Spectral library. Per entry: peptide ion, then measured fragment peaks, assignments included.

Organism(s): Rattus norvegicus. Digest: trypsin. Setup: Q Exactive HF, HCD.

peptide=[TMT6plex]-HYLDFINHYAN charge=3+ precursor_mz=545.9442
102.055	6	?
110.072	69	H immonium
120.081	55	F immonium
133.061	18	y1
136.076	100	Y immonium
175.119	13	?
216.971	6	?
224.115	4	int. NH-CO
230.171	36	cleaved tag
235.110	6	int. YA
248.181	16	?
252.110	11	int. NH
263.141	5	?
265.650	9	b2^2
279.134	4	?
288.203	15	?
301.130	5	int. HY
308.195	9	?
322.192	4	b3^2
339.235	5	a1
345.197	5	?
365.194	4	int. INH
367.230	57	b1
374.260	52	?
376.276	38	?
379.705	29	b4^2
386.260	6	?
401.287	12	?
413.201	18	?
415.173	7	int. NHY
433.302	6	?
439.245	5	?
453.241	9	b5^2
482.220	5	?
487.303	4	?
489.363	10	?
502.298	5	a2
504.217	5	y4
505.321	5	?
522.274	4	?
530.294	40	b2
539.339	4	?
566.802	6	b7^2
582.832	5	?
585.359	4	?
599.293	5	?
602.452	4	?
611.426	32	?
618.261	5	y5
627.285	5	?
635.335	4	b8^2
643.373	4	b3
644.383	4	?
651.360	6	?
664.354	6	?
669.346	5	?
758.404	23	b4
767.435	6	?
825.403	4	?
826.425	4	?
854.424	10	?
905.474	10	b5
908.418	4	?
1132.603	9	b7
Chance of being right: 99%

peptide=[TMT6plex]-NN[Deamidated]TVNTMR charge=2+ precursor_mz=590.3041
104.053	16	M immonium
110.072	8	?
112.088	9	R-NH3 immonium
118.997	5	?
124.942	5	?
136.076	7	?
158.092	16	y1-NH3
175.119	100	y1
176.159	6	?
188.162	7	?
205.546	6	?
216.707	5	?
216.772	7	?
217.290	61	?
230.170	46	cleaved tag
233.098	7	int. TM
247.199	7	?
289.132	13	y2-NH3
304.305	13	?
306.157	9	y2
323.831	6	?
344.214	15	b1
363.176	9	?
367.233	5	?
376.275	8	?
378.234	5	?
380.241	17	?
407.208	73	y3
459.241	24	b2
535.270	6	?
557.812	8	?
558.350	10	?
559.296	23	?
560.288	19	b3
568.289	19	?
581.296	12	precursor-H2O^2
581.793	27	precursor-NH3^2
658.371	10	?
659.355	15	b4
721.362	21	y6
730.359	8	?
756.368	7	b5-NH3
773.399	64	b5
830.442	9	?
836.384	12	y7
874.453	28	b6
933.393	7	?
950.431	16	?
978.452	7	?
1005.467	19	?
1013.487	10	?
1021.456	20	?
1022.479	48	?
Chance of being right: 95%

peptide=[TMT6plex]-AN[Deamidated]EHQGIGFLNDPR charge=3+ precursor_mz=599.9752
101.072	19	Q immonium
110.072	90	H immonium
120.081	7	F immonium
136.076	11	?
159.092	15	?
169.098	7	?
175.119	26	y1
230.171	50	cleaved tag
248.181	18	?
270.143	8	?
272.172	100	y2
316.203	21	?
350.185	8	?
376.276	51	?
402.220	10	?
405.702	11	b5^2
413.718	23	?
416.235	13	b2
422.231	23	?
433.299	15	?
434.215	24	b6^2
447.314	41	?
476.757	9	?
477.747	48	?
489.362	13	?
490.755	8	b7^2
513.266	65	?
517.281	10	a3
519.264	11	b8^2
529.246	28	?
534.357	8	?
539.276	24	?
545.276	17	b3
546.383	41	?
547.394	7	?
567.368	7	?
569.807	20	?
588.321	9	?
592.363	8	?
618.330	16	?
631.400	17	?
638.349	16	?
647.389	9	?
659.468	30	?
673.480	7	?
682.340	14	b4
689.369	45	?
713.370	8	?
716.379	16	?
772.555	17	?
784.449	8	?
799.493	10	?
818.414	8	y7
820.436	7	?
820.944	8	?
826.435	18	?
836.414	7	?
837.394	8	?
843.594	17	?
854.394	10	?
972.531	13	?
1043.603	13	?
1044.599	21	?
1046.609	13	?
Chance of being right: 98%

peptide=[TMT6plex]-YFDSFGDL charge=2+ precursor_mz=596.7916
101.071	3	?
102.055	4	?
110.071	4	?
112.112	4	?
120.081	100	F immonium
132.102	39	y1
136.076	18	Y immonium
145.061	5	int. GD-CO
158.092	3	?
173.056	9	int. GD
175.119	10	?
201.124	10	?
205.097	3	int. FG
207.113	5	?
212.092	4	?
226.119	4	?
229.119	4	y2-H2O
230.171	20	cleaved tag
240.134	4	?
247.130	15	y2
255.098	5	?
259.180	10	?
287.175	3	?
320.124	7	int. FGD
342.207	3	?
365.238	4	a1
370.124	4	?
376.277	16	?
393.235	14	b1
422.218	4	?
440.260	8	?
442.323	4	?
447.312	4	?
481.261	14	?
540.305	11	b2
557.349	12	?
585.380	5	?
586.354	7	?
605.381	3	?
633.316	4	?
655.330	43	b3
670.435	11	?
681.452	4	?
700.381	5	?
714.366	3	a4
717.406	14	?
724.352	19	b4-H2O
737.366	6	?
742.363	53	b4
780.377	3	?
781.383	3	?
783.518	7	?
792.363	4	?
794.527	4	?
796.494	3	?
812.507	4	?
861.437	9	a5
889.430	9	b5
905.449	4	?
910.519	8	?
941.549	5	?
946.445	9	b6
960.458	5	?
1061.479	22	b7
Chance of being right: 99%

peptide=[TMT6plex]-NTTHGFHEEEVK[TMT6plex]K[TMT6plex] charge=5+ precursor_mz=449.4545
101.072	21	?
102.055	19	E immonium
110.072	100	H immonium
115.087	10	?
119.050	7	?
136.076	100	?
175.119	14	?
200.103	6	?
217.832	11	?
230.171	30	cleaved tag
248.181	13	?
251.151	8	?
266.692	12	?
274.187	7	?
294.190	8	?
302.670	9	?
323.136	15	?
324.144	7	?
332.846	13	?
337.162	21	?
344.213	8	b1
350.698	6	?
358.185	49	?
361.025	8	?
363.024	11	?
367.270	22	y2^2
370.698	14	b5^2
376.276	31	y1
379.210	8	?
393.705	9	?
400.729	23	?
414.728	30	?
416.805	22	y3^2
425.242	8	?
427.250	8	b2-H2O
428.199	7	?
430.234	8	?
436.247	6	?
444.235	7	b6^2
445.261	14	b2
445.851	7	precursor-H2O^5
446.053	7	precursor-NH3^5
452.934	8	y7^3
481.326	34	y4^2
490.319	7	?
498.764	13	?
512.764	12	b7^2
520.967	10	y9^3
521.295	13	?
543.282	10	?
545.848	29	y5^2
546.318	14	?
547.303	6	?
559.311	7	?
566.652	22	y10^3
587.287	10	?
588.304	7	?
610.368	16	y6^2
620.363	6	?
658.359	7	?
715.365	13	?
740.384	6	b5
771.419	6	?
887.459	9	b6
Chance of being right: 99%